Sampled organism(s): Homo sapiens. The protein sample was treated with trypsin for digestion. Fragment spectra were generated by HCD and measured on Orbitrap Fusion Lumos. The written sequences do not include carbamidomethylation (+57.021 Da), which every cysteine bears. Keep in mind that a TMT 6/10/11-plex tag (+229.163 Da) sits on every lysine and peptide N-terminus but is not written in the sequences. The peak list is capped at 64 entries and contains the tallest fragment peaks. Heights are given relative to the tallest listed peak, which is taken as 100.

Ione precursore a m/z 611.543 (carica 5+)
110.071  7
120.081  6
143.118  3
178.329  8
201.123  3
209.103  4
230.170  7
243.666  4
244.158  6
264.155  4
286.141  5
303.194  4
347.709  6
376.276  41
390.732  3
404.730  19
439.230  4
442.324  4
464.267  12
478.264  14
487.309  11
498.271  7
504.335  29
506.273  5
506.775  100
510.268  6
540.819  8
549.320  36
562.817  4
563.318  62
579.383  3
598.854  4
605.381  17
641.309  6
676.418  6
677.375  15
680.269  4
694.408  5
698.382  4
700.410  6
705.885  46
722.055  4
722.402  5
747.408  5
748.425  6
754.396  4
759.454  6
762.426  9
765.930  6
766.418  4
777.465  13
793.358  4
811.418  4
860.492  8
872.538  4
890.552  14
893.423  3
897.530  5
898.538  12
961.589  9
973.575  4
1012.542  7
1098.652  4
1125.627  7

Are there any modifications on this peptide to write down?
None to report.

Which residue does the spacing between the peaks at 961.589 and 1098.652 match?
The peaks are 137.063 apart, matching histidine (H) with residue mass 137.059.

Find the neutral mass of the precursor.
3052.679 Da, obtained as 5 × (m/z − 1.00728).

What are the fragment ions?
376.276 is y1 +K; 504.335 is y2 +Q; 605.381 is y3 +T; 303.194 is y3^2; 676.418 is y4 +A; 777.465 is y5 +T; 890.552 is y6 +I; 961.589 is y7 +A; 1098.652 is y8 +H; 700.410 is y11^2 +TTV; 765.930 is y12^2 +M; 442.324 is b2 +VI; 579.383 is b3 +H; 694.408 is b4 +D; 347.709 is b4^2; 404.730 is b5^2 +N; 478.264 is b6^2 +F; 1012.542 is b7 +G; 506.775 is b7^2; 1125.627 is b8 +I; 563.318 is b8^2; 677.375 is b10^2 +VE; 705.885 is b11^2 +G; 762.426 is b12^2 +L; 722.055 is b18^3; 487.309 is y2-NH3; 244.158 is y2-NH3^2; 759.454 is y5-H2O; 872.538 is y6-H2O; 540.819 is y8-H2O^2; 201.123 is TV internal; 209.103 is HA internal; 286.141 is VEG internal; 439.230 is TTVH internal; 110.071 is immonium H; 120.081 is immonium F; 230.170 is whole tag

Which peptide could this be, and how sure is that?
VIHDNFGIVEGLMTTVHAITATQK (99%)

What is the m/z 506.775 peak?
Peak at m/z 506.775, assigned b7^2: the first 7 residues (VIHDNFG), charge 2+.

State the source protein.
Glyceraldehyde-3-phosphate dehydrogenase (GAPDH, P04406), residues 163 to 186.

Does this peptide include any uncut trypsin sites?
The peptide contains none.

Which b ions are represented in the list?
b2, b3, b4, b5, b6, b7, b8, b10, b11, b12 and b18.